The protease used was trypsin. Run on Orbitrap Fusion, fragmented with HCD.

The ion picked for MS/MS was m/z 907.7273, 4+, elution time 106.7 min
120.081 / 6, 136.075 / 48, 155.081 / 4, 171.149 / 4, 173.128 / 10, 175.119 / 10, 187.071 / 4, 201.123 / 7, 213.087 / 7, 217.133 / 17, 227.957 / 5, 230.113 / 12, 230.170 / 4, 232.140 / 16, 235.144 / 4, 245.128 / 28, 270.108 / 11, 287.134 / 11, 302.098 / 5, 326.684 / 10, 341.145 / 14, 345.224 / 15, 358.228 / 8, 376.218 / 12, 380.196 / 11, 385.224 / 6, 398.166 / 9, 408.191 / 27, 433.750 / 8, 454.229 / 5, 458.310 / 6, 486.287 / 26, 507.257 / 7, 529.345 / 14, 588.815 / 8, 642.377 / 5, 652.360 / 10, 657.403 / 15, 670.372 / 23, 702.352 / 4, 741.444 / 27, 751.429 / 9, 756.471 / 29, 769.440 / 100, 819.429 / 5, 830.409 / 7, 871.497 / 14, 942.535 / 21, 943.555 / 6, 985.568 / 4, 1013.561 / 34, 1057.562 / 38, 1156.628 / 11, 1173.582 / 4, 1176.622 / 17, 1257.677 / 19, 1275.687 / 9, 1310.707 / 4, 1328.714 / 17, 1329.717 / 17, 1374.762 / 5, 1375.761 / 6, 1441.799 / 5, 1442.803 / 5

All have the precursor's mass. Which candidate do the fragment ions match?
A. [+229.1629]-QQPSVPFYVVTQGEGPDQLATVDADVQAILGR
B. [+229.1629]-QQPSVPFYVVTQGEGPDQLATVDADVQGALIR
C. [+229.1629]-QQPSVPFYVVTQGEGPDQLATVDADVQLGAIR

Selected: A, [+229.1629]-QQPSVPFYVVTQGEGPDQLATVDADVQAILGR.

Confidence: high
Peak assignments:
m/z 175.119: y1
m/z 232.140: y2
m/z 345.224: y3
m/z 458.310: y4
m/z 529.345: y5
m/z 657.403: y6
m/z 756.471: y7
m/z 871.497: y8
m/z 942.535: y9
m/z 1057.562: y10
m/z 1156.628: y11
m/z 1257.677: y12
m/z 1328.714: y13
m/z 1441.799: y14
m/z 358.228: b1
m/z 486.287: b2
m/z 670.372: b4
m/z 769.440: b5
m/z 1013.561: b7
m/z 1176.622: b8
m/z 1275.687: b9
m/z 1374.762: b10
m/z 1310.707: y13-H2O
m/z 652.360: b4-H2O
m/z 751.429: b5-H2O
m/z 642.377: a4
m/z 741.444: a5
m/z 985.568: a7
m/z 155.081: int. GP
m/z 173.128: int. VT-CO
m/z 187.071: int. GE
m/z 201.123: int. VT
m/z 213.087: int. PD
m/z 217.133: int. PF-CO
m/z 230.113: int. TQ
m/z 245.128: int. PF
m/z 270.108: int. GPD
m/z 287.134: int. TQG
m/z 302.098: int. DAD
m/z 341.145: int. PDQ
m/z 398.166: int. GPDQ
m/z 408.191: int. PFY
m/z 454.229: int. PDQL
m/z 507.257: int. VPFY
m/z 120.081: imm(F)
m/z 136.075: imm(Y)
m/z 230.170: intact tag
m/z 1329.717: y13 iso1
m/z 1375.761: b10 iso1
m/z 1442.803: y14 iso1